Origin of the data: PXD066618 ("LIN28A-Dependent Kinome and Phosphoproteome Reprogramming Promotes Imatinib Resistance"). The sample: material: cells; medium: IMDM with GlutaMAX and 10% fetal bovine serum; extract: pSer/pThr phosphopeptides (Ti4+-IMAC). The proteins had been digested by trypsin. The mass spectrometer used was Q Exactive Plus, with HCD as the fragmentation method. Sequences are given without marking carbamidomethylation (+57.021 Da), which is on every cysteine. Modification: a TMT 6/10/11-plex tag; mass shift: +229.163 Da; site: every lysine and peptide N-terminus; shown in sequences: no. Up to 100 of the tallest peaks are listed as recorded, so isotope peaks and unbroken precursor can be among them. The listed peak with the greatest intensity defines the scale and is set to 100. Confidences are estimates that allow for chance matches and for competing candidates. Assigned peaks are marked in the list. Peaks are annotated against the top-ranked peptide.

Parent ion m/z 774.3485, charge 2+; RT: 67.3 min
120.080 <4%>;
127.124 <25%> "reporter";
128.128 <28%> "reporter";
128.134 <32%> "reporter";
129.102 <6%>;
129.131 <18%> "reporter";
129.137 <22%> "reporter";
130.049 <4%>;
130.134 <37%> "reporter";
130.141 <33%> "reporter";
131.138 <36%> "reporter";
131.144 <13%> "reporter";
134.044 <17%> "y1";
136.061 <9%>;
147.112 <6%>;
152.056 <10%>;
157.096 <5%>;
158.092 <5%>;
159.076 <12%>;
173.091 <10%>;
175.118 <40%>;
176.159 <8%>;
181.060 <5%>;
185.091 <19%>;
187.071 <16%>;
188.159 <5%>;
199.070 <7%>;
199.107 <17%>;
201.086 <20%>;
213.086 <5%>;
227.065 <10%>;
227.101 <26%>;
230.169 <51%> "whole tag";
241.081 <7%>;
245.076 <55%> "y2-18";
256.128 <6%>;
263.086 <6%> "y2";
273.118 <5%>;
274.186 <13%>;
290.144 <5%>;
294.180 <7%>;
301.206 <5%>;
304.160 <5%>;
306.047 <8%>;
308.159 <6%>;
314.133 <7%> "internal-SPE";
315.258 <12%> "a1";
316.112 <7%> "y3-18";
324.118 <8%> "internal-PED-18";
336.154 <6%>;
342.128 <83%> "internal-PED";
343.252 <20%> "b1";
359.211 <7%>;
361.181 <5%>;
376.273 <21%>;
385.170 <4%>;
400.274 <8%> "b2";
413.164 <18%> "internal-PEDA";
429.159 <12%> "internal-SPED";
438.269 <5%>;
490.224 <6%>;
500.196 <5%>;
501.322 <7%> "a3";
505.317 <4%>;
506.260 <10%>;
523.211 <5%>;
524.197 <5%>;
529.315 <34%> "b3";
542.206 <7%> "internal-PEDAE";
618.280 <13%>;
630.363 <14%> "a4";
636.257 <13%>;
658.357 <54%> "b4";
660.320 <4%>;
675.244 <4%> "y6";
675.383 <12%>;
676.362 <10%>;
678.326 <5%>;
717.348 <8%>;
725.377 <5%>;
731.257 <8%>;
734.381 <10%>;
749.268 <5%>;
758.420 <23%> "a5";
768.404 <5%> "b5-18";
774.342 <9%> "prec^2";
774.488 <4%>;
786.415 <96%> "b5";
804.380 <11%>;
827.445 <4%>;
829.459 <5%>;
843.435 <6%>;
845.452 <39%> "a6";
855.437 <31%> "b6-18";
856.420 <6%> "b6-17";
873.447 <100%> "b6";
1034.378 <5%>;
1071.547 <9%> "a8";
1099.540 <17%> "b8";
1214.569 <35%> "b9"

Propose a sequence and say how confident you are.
{"IGEEQSPEDAED": "99%"}

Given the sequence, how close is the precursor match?
Using the theoretical m/z of 774.3492, one obtains an error of -0.9 ppm.

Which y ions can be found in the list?
y1, y2 and y6.

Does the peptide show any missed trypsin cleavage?
None.

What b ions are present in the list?
b1, b2, b3, b4, b5, b6, b8 and b9.